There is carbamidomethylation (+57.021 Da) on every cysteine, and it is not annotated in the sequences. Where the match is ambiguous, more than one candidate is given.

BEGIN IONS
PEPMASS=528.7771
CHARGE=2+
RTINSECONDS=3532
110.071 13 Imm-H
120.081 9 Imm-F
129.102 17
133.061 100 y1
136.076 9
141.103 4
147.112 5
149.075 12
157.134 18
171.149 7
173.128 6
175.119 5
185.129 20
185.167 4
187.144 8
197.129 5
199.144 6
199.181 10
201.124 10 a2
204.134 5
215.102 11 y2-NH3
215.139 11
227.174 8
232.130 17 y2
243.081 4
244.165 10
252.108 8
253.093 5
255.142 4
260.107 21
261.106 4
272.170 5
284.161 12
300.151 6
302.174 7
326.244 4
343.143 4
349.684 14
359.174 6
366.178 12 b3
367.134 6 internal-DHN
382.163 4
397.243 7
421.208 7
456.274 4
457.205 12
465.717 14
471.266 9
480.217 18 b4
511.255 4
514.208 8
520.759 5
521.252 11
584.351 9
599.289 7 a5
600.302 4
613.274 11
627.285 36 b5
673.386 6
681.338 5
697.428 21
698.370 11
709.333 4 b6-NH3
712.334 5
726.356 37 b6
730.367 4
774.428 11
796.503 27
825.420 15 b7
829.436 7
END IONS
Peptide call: IDHNFVVVN
P(correct): 99%
Modifications: none | Formula: C48H73N13O14 | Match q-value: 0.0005 | Organism: Cupriavidus metallidurans | Termini: one end was not made by the enzyme | Order not shown by the fragments: I1-H3

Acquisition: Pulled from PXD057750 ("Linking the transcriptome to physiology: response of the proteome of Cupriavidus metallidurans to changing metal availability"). Sampled organism(s): Cupriavidus metallidurans CH34. The sample: medium: Tris-buffered mineral salt medium with sodium gluconate. Digestion protease: trypsin. Instrument = Orbitrap Exploris 480; fragmentation = HCD.